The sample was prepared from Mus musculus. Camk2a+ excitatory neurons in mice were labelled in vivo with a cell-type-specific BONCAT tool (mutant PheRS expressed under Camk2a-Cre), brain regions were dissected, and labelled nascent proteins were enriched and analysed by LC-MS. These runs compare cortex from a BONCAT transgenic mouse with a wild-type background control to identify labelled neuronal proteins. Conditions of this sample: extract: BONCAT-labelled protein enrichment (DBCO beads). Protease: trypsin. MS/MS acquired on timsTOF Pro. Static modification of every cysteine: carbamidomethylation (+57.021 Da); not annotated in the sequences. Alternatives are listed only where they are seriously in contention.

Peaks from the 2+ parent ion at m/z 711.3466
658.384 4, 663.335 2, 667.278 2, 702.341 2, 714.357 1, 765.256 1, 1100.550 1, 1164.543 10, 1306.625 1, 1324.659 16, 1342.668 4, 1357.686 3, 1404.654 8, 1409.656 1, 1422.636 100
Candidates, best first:
1) EKPADM(+15.99)QNFGLR - possible, 60%
Peak labels: 702.341 [precursor-H2O(2+)], 1100.550 [y10-CH4SO], 1164.543 [y10]